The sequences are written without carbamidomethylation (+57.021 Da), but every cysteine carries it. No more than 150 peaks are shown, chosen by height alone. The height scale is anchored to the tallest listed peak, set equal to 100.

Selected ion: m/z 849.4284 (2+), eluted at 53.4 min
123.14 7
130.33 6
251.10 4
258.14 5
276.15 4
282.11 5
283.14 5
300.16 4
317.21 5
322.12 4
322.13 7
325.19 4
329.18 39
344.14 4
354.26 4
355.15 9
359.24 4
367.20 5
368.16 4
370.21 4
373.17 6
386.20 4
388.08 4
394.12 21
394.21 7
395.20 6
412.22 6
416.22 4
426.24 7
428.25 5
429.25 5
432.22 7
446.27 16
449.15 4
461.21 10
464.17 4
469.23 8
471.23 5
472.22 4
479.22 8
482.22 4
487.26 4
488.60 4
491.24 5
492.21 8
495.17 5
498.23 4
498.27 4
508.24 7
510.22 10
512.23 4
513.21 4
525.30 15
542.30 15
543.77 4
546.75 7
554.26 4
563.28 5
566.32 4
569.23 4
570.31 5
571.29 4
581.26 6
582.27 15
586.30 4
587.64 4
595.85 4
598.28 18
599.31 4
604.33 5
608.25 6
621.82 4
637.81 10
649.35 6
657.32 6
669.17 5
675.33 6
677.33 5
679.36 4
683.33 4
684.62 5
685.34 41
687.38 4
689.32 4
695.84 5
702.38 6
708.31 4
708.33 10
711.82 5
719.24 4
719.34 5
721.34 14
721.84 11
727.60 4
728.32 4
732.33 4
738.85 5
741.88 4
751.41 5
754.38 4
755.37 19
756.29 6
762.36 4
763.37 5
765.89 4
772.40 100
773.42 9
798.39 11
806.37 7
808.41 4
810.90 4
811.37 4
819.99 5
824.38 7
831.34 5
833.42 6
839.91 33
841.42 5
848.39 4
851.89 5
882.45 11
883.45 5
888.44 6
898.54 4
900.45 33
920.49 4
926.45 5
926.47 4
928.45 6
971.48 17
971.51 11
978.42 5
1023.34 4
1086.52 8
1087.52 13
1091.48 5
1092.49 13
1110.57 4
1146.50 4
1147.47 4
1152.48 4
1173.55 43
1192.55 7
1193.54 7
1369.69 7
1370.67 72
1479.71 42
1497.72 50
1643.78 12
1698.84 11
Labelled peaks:
359.24 y3
446.27 y4
772.40 y7
900.45 y8
971.48 y9
1086.52 y10
543.77 y10++
1173.55 y11
1369.69 y13
685.34 y13++
1497.72 y14
329.18 b3
426.24 b4
525.30 b5
798.39 b8
926.45 b9
754.38 y7-H2O
755.37 y7-NH3
882.45 y8-H2O
1479.71 y14-H2O
373.17 internal-VSDA
412.22 internal-QPVS
598.28 internal-PVSDAQ
Possible peptides:
1. SIQPVSDAQPNDSALR	almost certain, 99%
Modified residues: none
Chemical formula: C70H116N22O27
Monoisotopic mass: 1696.8380 Da
Precursor mass error: +2.5 ppm
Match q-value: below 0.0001
Protein match: F-actin-capping protein subunit beta (acp2, Q9HGP5)
Order not shown by the fragments: S1-I2, P10-D12, A14-R16

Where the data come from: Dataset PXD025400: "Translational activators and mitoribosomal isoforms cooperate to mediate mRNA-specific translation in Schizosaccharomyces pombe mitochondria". The sample is from Schizosaccharomyces pombe 927. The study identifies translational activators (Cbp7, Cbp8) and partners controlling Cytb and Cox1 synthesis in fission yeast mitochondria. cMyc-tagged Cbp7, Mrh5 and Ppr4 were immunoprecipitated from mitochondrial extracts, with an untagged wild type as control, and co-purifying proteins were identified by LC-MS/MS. Experimental condition: material: mitochondria; extract: anti-cMyc immunoprecipitate. Digestion of the proteins employed trypsin. Acquired on timsTOF Pro.